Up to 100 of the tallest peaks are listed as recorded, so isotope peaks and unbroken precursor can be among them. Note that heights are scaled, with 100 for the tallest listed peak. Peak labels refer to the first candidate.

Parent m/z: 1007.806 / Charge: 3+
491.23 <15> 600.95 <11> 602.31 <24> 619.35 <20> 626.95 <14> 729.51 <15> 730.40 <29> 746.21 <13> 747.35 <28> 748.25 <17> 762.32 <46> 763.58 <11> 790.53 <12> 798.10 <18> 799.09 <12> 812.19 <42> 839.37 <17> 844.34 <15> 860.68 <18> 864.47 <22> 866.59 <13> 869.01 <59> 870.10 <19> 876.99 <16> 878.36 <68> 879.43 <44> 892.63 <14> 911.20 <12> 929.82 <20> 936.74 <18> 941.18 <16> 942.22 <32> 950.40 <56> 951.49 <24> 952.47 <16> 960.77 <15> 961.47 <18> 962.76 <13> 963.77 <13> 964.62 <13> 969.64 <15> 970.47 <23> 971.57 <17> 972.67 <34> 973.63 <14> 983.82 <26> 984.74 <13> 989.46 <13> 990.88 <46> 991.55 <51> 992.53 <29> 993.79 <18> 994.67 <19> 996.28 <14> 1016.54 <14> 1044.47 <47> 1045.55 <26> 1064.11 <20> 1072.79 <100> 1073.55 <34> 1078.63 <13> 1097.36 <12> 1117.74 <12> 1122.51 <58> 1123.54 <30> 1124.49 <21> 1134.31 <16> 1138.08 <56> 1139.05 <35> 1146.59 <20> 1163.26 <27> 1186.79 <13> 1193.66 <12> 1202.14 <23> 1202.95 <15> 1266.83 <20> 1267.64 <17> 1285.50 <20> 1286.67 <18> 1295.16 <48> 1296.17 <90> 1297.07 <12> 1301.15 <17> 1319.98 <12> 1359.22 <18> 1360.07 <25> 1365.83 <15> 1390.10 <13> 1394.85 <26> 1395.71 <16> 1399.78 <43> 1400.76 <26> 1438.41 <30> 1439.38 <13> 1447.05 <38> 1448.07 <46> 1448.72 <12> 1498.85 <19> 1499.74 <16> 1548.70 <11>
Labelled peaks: 491.23 -> y5, 619.35 -> y6 +Q, 747.35 -> y7 +Q, 878.36 -> y8 +M, 991.55 -> y9 +I, 1122.51 -> y10 +M, 1399.78 -> y12 +NY, 1134.31 -> y20^2, 1301.15 -> y23^2 +YNG, 1365.83 -> y24^2 +E, 1447.05 -> y25^2 +Y, 626.95 -> b10^2, 762.32 -> b13^2 +TGI, 812.19 -> b14^2 +V, 869.01 -> b15^2 +N, 1072.79 -> b18^2 +YMI, 1138.08 -> b19^2 +M, 1202.14 -> b20^2 +Q, 1359.22 -> b23^2 +QGE, 1394.85 -> b24^2 +A, 602.31 -> y6-NH3, 730.40 -> y7-NH3, 950.40 -> b16^2 or y17^2, 1438.41 -> b25^2 or y25-H2O^2, 748.25 -> y7 13C, 879.43 -> y8 13C, 992.53 -> y9 13C, 1400.76 -> y12 13C
Likeliest peptide: KYEYNGPRDETGIVNYMIMQQGEASK
Posterior probability: 0.99
Other candidates: none in contention
Modifications: none
Calculated mass: 3020.4008 Da
Intensity explained: 41%
Neutral mass: 3020.396 Da
Order not shown by the fragments: Y4-G6, P7-E10, T11-I13, G22-E23, S25-K26

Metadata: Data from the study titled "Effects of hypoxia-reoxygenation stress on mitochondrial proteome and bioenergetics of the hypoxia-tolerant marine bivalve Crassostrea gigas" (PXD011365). Origin (species): Magallana gigas. Sample conditions: material: gill mitochondria; extract: phosphoprotein-enriched mitochondrial proteins. The enzyme used for digestion was trypsin. The fragment scans are low resolution (about ±0.5 m/z).